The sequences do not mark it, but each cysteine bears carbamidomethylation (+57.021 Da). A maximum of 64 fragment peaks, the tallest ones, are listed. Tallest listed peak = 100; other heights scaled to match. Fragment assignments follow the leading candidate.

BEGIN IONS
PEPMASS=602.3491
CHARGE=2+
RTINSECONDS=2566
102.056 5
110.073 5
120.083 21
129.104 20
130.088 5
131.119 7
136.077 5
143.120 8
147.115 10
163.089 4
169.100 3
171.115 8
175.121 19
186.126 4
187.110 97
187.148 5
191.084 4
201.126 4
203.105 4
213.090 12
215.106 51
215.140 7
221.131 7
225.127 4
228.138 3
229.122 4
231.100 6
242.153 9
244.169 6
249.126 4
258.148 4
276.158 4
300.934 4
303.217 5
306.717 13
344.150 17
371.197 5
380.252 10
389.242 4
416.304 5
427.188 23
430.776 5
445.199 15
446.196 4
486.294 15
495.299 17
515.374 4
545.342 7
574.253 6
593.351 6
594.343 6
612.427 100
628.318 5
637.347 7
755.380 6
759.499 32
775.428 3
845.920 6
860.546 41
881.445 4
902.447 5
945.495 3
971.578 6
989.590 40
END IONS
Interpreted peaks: 612.427 is y5; 187.110 is a2; 215.106 is b2; 860.546 is y7; 989.590 is y8; 759.499 is y6; 427.188 is b4-H2O; 120.083 is immonium F; 175.121 is y1; 344.150 is b3; 495.299 is y8^2; 445.199 is b4; 486.294 is y8-H2O^2; 306.717 is y5^2; 213.090 is int ET-H2O; 380.252 is y6^2; 221.131 is int TF-CO; 971.578 is y8-H2O; 231.100 is int ET; 574.253 is b5-H2O; 102.056 is immonium E; 303.217 is y2; 430.776 is y7^2; 416.304 is y3; 203.105 is int ET-CO; 249.126 is int TF; 515.374 is y4; 229.122 is int VE; 201.126 is int VE-CO
Top hit: DVETFPVIKR
Match confidence: 99%
Modifications: none; Molecular formula: C55H90N14O16; Precursor error: +14.7 ppm; Bonds covered: 8 of 9; Residues the ladder does not order: D1-V2

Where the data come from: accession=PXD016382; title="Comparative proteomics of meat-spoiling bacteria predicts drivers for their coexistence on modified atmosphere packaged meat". Conditions of this sample: material: bacterial cells; medium: meat simulation medium; time: exponential growth phase. Cleavage enzyme: trypsin. MS instrument: Q Exactive HF-X | fragmentation: HCD.